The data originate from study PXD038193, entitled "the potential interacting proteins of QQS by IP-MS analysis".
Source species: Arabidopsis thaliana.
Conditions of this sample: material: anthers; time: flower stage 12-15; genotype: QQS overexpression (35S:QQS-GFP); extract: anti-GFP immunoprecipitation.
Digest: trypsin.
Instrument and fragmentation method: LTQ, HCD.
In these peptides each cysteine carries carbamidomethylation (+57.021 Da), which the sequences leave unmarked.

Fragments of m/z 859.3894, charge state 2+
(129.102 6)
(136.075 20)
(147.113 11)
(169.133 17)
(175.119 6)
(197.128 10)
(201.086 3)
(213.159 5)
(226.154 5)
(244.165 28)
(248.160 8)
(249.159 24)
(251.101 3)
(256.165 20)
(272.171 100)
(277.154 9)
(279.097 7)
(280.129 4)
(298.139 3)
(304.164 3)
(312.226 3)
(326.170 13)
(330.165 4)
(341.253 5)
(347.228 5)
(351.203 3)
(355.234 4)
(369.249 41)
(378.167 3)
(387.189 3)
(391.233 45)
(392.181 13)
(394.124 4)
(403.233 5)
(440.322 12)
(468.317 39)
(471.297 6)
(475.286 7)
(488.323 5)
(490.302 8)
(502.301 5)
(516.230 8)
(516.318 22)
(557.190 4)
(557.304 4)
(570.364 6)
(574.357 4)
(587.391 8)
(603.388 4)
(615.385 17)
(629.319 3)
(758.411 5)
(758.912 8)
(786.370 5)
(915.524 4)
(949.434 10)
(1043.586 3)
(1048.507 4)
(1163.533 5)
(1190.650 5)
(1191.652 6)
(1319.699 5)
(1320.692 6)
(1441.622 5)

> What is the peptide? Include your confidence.
IYDYDVYNDLGDPR (prob. 0.99)

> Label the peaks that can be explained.
immonium Y	136.075
y1	175.119
a2	249.159
y2	272.171
b2	277.154
internal YDV	378.167
b3	392.181
internal DYD	394.124
internal YDYD	557.190
y5	557.304
y7	786.370
y8	949.434
y9	1048.507
y10	1163.533
y12	1441.622
Probable co-eluting peptide: EAPVEFQNNLVQVTK, charge 2, m/z 858.45; its peaks: y1 147.113, b2 201.086, y2 248.160, b3 298.139, y3 347.228, y4 475.286, y5 574.357, y8 915.524, y9 1043.586, y10 1190.650, y11 1319.699